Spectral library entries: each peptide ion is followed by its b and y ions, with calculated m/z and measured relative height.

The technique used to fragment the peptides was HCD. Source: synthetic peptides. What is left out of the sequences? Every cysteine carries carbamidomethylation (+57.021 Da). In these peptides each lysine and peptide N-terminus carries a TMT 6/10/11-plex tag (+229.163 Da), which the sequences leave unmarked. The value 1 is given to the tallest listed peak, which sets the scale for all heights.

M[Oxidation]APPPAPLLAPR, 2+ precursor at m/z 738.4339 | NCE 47
175.119=0.658 "y1"
272.172=0.849 "y2"
333.719=0.164 "y6 2+"
343.209=0.343 "y3"
369.237=0.014 "y7 2+"
377.206=1.000 "b1"
417.763=0.014 "y8 2+"
448.243=0.397 "b2"
456.293=0.260 "y4"
466.290=0.164 "y9 2+"
569.377=0.068 "y5"
666.430=0.356 "y6"
737.467=0.068 "y7"
810.438=0.137 "b6"
834.520=0.356 "y8"
931.572=0.329 "y9"
1028.625=0.425 "y10"
1099.662=0.205 "y11"

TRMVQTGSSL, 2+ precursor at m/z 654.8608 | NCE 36
132.102=0.230 "y1"
219.134=0.670 "y2"
331.218=0.100 "b1"
423.247=0.340 "b5 2+"
464.235=0.070 "y5"
473.771=0.310 "b6 2+"
487.319=0.100 "b2"
502.281=0.820 "b7 2+"
545.797=1.000 "b8 2+"
589.313=0.930 "b9 2+"
717.428=0.130 "b4"
845.486=0.270 "b5"
946.534=0.080 "b6"
1003.556=0.210 "b7"
1090.588=0.190 "b8"

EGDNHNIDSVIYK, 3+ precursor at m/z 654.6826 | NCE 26
376.276=0.290 "y1"
391.685=0.250 "b5 2+"
448.707=1.000 "b6 2+"
505.249=0.530 "b7 2+"
531.261=0.170 "b3"
539.339=0.870 "y2"
562.762=0.650 "b8 2+"
606.278=0.420 "b9 2+"
645.304=0.120 "b4"
652.423=0.820 "y3"
659.372=0.020 "y9 2+"
712.354=0.230 "b11 2+"
716.393=0.040 "y10 2+"
751.492=0.130 "y4"
782.363=0.060 "b5"
793.886=0.030 "b12 2+"
838.524=0.180 "y5"
896.406=0.020 "b6"
953.551=0.250 "y6"
1066.635=0.070 "y7"
1180.677=0.020 "y8"

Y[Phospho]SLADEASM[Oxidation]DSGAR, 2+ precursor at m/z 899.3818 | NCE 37
175.119=0.260 "y1"
246.156=0.040 "y2"
303.178=0.110 "y3"
390.210=1.000 "y4"
470.195=0.040 "y9 2+"
473.200=0.240 "b1"
505.237=0.090 "y5"
560.232=0.160 "b2"
673.316=0.180 "b3"
744.353=0.170 "b4"
810.341=0.020 "y8"
859.380=0.620 "b5"
939.384=0.040 "y9"
988.423=0.170 "b6"
1059.460=0.130 "b7"
1146.492=0.020 "b8"
1408.554=0.020 "b10"

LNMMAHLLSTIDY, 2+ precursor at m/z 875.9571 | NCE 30
182.081=0.010 "y1"
297.108=0.040 "y2"
343.254=0.030 "b1"
410.192=0.010 "y3"
457.297=0.010 "b2"
464.241=1.000 "b6 2+"
520.783=0.870 "b7 2+"
577.325=0.640 "b8 2+"
588.338=0.030 "b3"
620.841=0.210 "b9 2+"
671.365=0.050 "b10 2+"
719.378=0.090 "b4"
727.907=0.020 "b11 2+"
785.420=0.250 "b12 2+"
790.415=0.240 "b5"
927.474=0.130 "b6"
1040.558=0.070 "b7"
1153.642=0.040 "b8"